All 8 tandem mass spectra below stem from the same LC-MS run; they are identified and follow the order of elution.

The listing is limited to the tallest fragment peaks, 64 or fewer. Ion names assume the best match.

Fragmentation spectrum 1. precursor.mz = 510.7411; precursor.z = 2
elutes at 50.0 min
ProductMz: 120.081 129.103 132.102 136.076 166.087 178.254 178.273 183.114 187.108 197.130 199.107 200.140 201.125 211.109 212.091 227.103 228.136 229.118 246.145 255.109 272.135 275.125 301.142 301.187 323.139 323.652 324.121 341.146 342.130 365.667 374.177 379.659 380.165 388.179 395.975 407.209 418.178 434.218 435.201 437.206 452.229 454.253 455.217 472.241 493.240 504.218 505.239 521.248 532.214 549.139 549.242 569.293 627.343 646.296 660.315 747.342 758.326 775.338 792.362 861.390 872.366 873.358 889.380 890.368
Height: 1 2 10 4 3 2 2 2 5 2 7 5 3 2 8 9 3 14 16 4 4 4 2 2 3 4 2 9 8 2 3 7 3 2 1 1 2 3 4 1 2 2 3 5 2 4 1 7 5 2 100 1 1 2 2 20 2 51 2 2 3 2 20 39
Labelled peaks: {"y1": 132.10, "y2": 246.15, "y4": 472.24, "b2": 272.14, "b3": 435.20, "b4": 549.24, "b4 2+": 275.13, "b5": 646.30, "b5 2+": 323.65, "b6": 775.34, "b7": 889.38, "y2-H2O": 228.14, "y2-NH3": 229.12, "y4-NH3": 455.22, "b2-NH3": 255.11, "b4-NH3": 532.21, "b6-NH3 2+": 379.66, "a3": 407.21, "a4": 521.25, "a6": 747.34, "a7": 861.39, "PE-CO internal": 199.11, "PE internal": 227.10, "NPE internal": 341.15, "RYN internal": 434.22, "imm. Y": 136.08}
Peptide: DRYNPENL [0.99]
Modifications: none; Mass error: +0.4 ppm; Backbone bonds with an ion: 6 of 7; Observed mass: 1019.468 Da; Order taken from the database: D1-R2

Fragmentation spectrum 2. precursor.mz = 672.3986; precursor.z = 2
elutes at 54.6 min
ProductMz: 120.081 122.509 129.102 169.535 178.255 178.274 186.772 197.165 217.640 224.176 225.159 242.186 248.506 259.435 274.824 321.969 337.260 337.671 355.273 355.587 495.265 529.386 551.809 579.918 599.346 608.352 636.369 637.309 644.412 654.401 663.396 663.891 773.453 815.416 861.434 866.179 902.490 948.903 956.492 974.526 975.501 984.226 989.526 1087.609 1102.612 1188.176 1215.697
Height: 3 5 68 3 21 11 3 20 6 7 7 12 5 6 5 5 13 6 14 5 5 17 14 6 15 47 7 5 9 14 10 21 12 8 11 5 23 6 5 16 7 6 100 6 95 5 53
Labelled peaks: {"y4": 529.39, "y5": 644.41, "y6": 773.45, "y7": 902.49, "y8": 989.53, "y8 2+": 495.27, "y9": 1102.61, "y9 2+": 551.81, "y10": 1215.70, "y10 2+": 608.35, "b2": 242.19, "b3": 355.27, "b7": 815.42, "b10 2+": 599.35, "y1-H2O": 129.10, "b2-H2O": 224.18, "b2-NH3": 225.16, "b3-H2O": 337.26, "parent-H2O 2+": 663.40, "parent-NH3 2+": 663.89}
Peptide: KLISEEDLLRK [0.99]
Modifications: none; Mass error: +0.5 ppm; Backbone bonds with an ion: 8 of 10; Observed mass: 1342.783 Da; Order taken from the database: L8-R10

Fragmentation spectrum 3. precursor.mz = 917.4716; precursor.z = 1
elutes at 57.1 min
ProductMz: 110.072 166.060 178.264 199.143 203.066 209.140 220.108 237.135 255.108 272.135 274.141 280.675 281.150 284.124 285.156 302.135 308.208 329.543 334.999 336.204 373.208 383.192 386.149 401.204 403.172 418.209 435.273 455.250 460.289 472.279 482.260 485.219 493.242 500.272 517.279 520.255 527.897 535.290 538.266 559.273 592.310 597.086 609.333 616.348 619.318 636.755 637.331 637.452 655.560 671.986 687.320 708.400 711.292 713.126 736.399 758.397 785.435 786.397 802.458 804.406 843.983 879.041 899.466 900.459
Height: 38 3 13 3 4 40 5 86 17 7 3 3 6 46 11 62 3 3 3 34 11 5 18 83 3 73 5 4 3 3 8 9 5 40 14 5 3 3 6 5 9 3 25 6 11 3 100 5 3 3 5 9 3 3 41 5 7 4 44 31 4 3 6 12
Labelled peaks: {"y2": 281.15, "y3": 418.21, "y4": 517.28, "y5": 616.35, "b2": 203.07, "b3": 302.14, "b4": 401.20, "b5": 500.27, "b6": 637.33, "b7": 736.40, "b4-H2O": 383.19, "b5-H2O": 482.26, "b6-H2O": 619.32, "a3": 274.14, "a4": 373.21, "a5": 472.28, "a6": 609.33, "parent-H2O": 899.47, "VV internal": 199.14, "VH-CO internal": 209.14, "VH internal": 237.14, "VVH internal": 336.20, "VVVH internal": 435.27, "imm. H": 110.07}
Peptide: DSVVVHVY [0.99]
Modifications: none; Mass error: -1.2 ppm; Backbone bonds with an ion: 6 of 7; Observed mass: 916.464 Da; Order taken from the database: D1-S2

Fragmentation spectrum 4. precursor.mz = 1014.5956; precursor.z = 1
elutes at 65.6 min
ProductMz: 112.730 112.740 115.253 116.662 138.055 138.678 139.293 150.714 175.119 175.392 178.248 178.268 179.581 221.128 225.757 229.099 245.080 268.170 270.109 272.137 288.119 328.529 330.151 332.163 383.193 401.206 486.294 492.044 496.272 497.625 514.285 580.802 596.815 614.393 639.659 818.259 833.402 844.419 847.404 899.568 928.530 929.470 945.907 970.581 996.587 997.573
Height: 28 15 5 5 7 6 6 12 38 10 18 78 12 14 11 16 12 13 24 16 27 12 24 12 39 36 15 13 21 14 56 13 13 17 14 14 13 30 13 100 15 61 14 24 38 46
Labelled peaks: {"y1": 175.12, "y5": 614.39, "y8": 899.57, "b3": 288.12, "b4": 401.21, "b5": 514.29, "b4-H2O": 383.19, "b5-H2O": 496.27, "a5": 486.29, "parent-H2O": 996.59, "parent-NH3": 997.57}
Peptide: DATLLIVNR [0.99]
Modifications: none; Mass error: +1.4 ppm; Backbone bonds with an ion: 5 of 8; Observed mass: 1013.588 Da; Order taken from the database: A2-T3, I6-N8

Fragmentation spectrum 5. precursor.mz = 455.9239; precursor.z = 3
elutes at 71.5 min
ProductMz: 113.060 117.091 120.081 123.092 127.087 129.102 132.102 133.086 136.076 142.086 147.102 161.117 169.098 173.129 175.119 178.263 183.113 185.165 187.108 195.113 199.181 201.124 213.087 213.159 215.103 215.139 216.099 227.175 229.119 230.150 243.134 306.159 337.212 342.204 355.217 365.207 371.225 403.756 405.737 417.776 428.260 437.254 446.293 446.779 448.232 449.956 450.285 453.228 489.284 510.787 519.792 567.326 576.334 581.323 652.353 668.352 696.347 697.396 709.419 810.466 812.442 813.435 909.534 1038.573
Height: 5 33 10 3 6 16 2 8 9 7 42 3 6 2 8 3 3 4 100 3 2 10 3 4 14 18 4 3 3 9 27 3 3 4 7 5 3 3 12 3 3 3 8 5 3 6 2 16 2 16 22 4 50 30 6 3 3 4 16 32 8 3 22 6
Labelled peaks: {"y1": 175.12, "y2": 306.16, "y3": 453.23, "y4": 581.32, "y5": 709.42, "y6": 810.47, "y6 2+": 405.74, "y7": 909.53, "y8": 1038.57, "y8 2+": 519.79, "y9 2+": 576.33, "b2": 215.10, "y8-H2O 2+": 510.79, "y9-H2O 2+": 567.33, "a2": 187.11, "VT-CO internal": 173.13, "VT-H2O internal": 183.11, "VL-CO internal": 185.17, "VT internal": 201.12, "VL internal": 213.16, "LE-CO internal": 215.14, "EV internal": 229.12, "TK internal": 230.15, "LE internal": 243.13, "VLE internal": 342.20, "imm. F": 120.08}
Peptide: DVLEVTKKFMR [0.99]
Modifications: none; Mass error: +0.9 ppm; Backbone bonds with an ion: 9 of 10; Observed mass: 1364.750 Da; Order taken from the database: D1-V2

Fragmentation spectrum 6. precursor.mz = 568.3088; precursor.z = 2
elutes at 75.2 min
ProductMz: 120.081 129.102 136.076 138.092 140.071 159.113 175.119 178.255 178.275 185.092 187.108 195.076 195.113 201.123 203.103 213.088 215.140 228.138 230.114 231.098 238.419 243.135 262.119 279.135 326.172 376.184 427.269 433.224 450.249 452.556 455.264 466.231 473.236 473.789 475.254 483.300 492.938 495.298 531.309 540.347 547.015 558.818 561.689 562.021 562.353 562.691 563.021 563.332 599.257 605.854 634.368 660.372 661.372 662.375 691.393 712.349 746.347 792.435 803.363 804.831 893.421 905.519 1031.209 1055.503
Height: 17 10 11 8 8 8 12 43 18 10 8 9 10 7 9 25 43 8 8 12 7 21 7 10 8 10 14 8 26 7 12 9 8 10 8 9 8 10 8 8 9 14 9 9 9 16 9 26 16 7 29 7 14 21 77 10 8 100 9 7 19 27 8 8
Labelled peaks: {"y1": 175.12, "y3": 450.25, "y4": 563.33, "y5": 634.37, "y6": 691.39, "y7": 792.44, "y8": 905.52, "b2": 231.10, "y3-NH3": 433.22, "b2-H2O": 213.09, "b3-H2O": 326.17, "a2": 203.10, "TGA internal": 230.11, "imm. F": 120.08}
Peptide: ETLTGALFQR [0.99]
Modifications: none; Mass error: -0.2 ppm; Backbone bonds with an ion: 7 of 9; Observed mass: 1134.603 Da; Order taken from the database: E1-T2, F8-Q9

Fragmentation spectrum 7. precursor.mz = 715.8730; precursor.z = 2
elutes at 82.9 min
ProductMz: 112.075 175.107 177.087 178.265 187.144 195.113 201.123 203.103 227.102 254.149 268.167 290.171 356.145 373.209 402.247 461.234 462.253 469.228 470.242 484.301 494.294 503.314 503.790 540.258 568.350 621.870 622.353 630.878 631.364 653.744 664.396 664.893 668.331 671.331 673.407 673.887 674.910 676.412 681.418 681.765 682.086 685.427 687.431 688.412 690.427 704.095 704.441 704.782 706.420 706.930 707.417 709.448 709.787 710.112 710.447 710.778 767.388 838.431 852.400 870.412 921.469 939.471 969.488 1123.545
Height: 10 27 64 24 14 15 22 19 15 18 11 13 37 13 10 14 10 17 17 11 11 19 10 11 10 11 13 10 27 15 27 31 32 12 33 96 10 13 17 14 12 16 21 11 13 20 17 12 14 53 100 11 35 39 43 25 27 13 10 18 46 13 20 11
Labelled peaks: {"y2": 177.09, "y3": 290.17, "y5": 462.25, "b2": 203.10, "b8": 870.41, "b9": 969.49, "y4-H2O": 373.21, "a2": 175.11}
Peptide: TTPEEIAQVATISA [0.90]
Modifications: none; Mass error: +1.0 ppm; Backbone bonds with an ion: 5 of 13; Observed mass: 1429.731 Da; Order taken from the database: P3-Q8, A10-T11, S13-A14

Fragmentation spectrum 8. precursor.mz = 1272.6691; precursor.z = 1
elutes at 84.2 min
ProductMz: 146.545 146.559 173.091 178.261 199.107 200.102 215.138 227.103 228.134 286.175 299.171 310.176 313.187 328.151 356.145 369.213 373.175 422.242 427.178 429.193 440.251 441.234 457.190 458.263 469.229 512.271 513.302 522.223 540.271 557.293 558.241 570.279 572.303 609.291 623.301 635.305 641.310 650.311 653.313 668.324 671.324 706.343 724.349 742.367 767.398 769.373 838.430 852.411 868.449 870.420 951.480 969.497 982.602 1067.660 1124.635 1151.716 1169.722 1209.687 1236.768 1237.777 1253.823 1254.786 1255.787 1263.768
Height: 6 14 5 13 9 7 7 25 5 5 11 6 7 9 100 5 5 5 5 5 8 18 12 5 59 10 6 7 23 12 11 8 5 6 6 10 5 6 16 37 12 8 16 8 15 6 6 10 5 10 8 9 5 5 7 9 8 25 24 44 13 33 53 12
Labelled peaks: {"b4": 429.19, "b5": 558.24, "b6": 671.32, "b7": 742.37, "b8": 870.42, "b9": 969.50, "y2-H2O": 215.14, "y3-H2O": 286.18, "b6-H2O": 653.31, "b7-H2O": 724.35, "b8-H2O": 852.41, "b9-H2O": 951.48}
Peptide: TTPEEIAQVATI [0.90]
Modifications: none; Mass error: +0.7 ppm; Backbone bonds with an ion: 6 of 11; Observed mass: 1271.662 Da; Order taken from the database: T1-E4, A10-I12

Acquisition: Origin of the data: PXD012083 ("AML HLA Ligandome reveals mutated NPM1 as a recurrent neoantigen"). Biological source: Homo sapiens. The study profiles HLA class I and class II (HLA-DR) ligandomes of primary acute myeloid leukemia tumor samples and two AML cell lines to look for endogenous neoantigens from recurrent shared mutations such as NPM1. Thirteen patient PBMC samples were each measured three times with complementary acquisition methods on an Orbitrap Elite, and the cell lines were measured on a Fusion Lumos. Sample conditions: clinical group: acute myeloid leukemia; extract: HLA-bound peptides (immunoprecipitation). Prep note: protease digestion skipped. Fragmentation type: HCD.